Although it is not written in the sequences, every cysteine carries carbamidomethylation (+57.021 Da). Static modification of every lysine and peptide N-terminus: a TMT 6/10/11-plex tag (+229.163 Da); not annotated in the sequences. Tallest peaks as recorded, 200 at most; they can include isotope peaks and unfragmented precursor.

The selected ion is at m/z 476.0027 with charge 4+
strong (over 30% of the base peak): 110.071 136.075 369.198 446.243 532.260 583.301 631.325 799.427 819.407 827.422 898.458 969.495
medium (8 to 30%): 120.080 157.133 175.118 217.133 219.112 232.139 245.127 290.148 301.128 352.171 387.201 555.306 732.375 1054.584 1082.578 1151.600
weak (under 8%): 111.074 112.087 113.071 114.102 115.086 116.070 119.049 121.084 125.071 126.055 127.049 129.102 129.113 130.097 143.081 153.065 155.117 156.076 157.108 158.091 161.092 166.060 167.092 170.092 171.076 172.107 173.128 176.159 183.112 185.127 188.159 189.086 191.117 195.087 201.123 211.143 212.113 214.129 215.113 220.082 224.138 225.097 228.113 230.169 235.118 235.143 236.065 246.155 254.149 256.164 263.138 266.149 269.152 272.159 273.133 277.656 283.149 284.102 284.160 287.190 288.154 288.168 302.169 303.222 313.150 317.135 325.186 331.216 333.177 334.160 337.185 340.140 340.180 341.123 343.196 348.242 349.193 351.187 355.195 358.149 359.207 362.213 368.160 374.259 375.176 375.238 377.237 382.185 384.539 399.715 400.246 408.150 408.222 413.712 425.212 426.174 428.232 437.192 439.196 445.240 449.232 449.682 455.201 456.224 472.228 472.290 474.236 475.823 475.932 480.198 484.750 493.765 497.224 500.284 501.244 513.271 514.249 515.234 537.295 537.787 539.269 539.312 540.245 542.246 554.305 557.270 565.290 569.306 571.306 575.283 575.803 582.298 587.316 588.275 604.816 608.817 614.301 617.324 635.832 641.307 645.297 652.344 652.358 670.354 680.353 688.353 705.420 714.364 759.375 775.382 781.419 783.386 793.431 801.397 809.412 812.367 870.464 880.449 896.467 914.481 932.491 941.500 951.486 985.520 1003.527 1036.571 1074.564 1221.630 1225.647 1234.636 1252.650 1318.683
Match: TDHPFAAISTVYHGR, 99%
Mods: only the fixed ones; Elemental formula: C83[13C]4H130N23[15N]O24; Precursor error: +1.2 ppm; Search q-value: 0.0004; Protein: Gelsolin-like domain-containing protein (NEMVEDRAFT_v1g158484, A7RGV0); Position in protein: 346-360; Taxon: Nematostella vectensis; Order not shown by the fragments: none
Ion assignments:
110.071,immonium H
111.074,immonium H isotope
112.087,immonium R-NH3
115.086,internal AA-CO
120.080,immonium F
121.084,immonium F isotope
129.113,immonium R
136.075,immonium Y
143.081,internal AA
157.108,y1-H2O
157.133,internal AI-CO
158.091,y1-NH3
161.092,internal ST-CO
167.092,internal HG-CO
171.076,internal ST-H2O
173.128,internal IS-CO
175.118,y1
183.112,internal IS-H2O
185.127,internal AI
189.086,internal ST
191.117,internal FA-CO
195.087,internal HG
201.123,internal IS
214.129,y2-H2O
215.113,y2-NH3
217.133,internal PF-CO
219.112,internal FA
230.169,whole tag
232.139,y2
235.118,internal HP
235.143,internal VY-CO
245.127,internal PF
254.149,internal AIS-H2O
256.164,internal AAI
263.138,internal VY
272.159,internal AIS
273.133,internal YH-CO
283.149,b3-H2O^2
284.160,internal IST-H2O
288.154,internal STV
290.148,internal FAA
301.128,internal YH
302.169,internal IST
303.222,a1
331.216,b1
343.196,internal AAIS
351.187,y3-H2O
352.171,y3-NH3
358.149,internal YHG
369.198,y3
382.185,internal HPF
387.201,internal PFAA
428.232,b2-H2O
446.243,b2
500.284,internal PFAAI
501.244,internal TVYH
514.249,y4-H2O
515.234,y4-NH3
532.260,y4
537.787,y10^2
555.306,a3
565.290,b3-H2O
583.301,b3
587.316,internal PFAAIS
614.301,y5-NH3
631.325,y5
635.832,b10^2
652.358,a4
680.353,b4
714.364,y6-H2O
732.375,y6
799.427,a5
801.397,y7-H2O
809.412,b5-H2O
819.407,y7
827.422,b5
870.464,a6
880.449,b6-H2O
898.458,b6
914.481,y8-H2O
932.491,y8
941.500,a7
951.486,b7-H2O
969.495,b7
985.520,y9-H2O
1003.527,y9
1054.584,a8
1074.564,y10
1082.578,b8
1151.600,b9-H2O
1221.630,y11
1252.650,b10-H2O
1318.683,y12

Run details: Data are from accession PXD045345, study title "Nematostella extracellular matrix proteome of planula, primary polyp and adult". Origin (species): Nematostella vectensis. Sample conditions: material: decellularized mesoglea (extracellular matrix). Protease: trypsin. MS instrument: Q Exactive.